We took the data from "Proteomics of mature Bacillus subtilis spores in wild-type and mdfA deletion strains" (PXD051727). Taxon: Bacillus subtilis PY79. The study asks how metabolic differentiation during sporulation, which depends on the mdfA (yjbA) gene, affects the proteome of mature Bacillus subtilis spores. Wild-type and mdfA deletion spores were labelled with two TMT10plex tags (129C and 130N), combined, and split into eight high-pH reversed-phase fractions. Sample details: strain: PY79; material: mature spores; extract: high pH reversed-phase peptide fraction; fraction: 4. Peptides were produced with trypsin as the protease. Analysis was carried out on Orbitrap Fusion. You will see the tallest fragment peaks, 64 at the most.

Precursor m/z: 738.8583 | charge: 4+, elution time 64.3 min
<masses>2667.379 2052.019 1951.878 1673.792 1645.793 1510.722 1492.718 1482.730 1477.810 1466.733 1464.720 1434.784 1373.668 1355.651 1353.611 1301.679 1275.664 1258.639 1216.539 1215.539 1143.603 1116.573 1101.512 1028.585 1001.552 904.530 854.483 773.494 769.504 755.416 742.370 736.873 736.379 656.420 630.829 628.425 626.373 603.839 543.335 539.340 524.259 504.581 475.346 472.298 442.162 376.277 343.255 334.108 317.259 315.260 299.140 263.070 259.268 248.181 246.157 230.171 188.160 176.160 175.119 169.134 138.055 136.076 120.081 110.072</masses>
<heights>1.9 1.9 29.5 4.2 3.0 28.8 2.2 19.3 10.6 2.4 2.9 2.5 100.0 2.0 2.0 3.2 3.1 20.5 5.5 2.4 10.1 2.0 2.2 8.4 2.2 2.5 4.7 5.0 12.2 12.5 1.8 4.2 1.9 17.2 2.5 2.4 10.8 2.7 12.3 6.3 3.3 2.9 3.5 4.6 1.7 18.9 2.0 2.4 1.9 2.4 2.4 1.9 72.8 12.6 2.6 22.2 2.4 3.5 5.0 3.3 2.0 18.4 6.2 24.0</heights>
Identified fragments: 376.277 is y1+ +K(tmt), 539.340 is y2+ +Y, 626.373 is y3+ +S, 755.416 is y4+ +E, 854.483 is y5+ +V, 1001.552 is y6+ +F, 1116.573 is y7+ +D, 1028.585 is b4+, 1143.603 is b5+ +D, 1258.639 is b6+ +D, 1373.668 is b7+ +D, 1510.722 is b8+ +H, 1673.792 is b9+ +Y, 1951.878 is b11+ +YD, 1355.651 is b7-H2O+, 1492.718 is b8-H2O+, 1482.730 is a8+, 1645.793 is a9+, 442.162 is int YYD, 110.072 is imm(H), 120.081 is imm(F), 136.076 is imm(Y), 230.171 is intact tag
Peptide matches:
1. (tmt)-K(tmt)YYDDDDHYYDFVESYK(tmt) 99%
Chemical formula: C129[13C]12H193N24[15N]3O42; Precursor error: -2.3 ppm; Intensity explained: 60%; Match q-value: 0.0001; Species: Bacillus subtilis; Precursor neutral mass: 2951.404 Da; Stretches of unproven order: K1-D4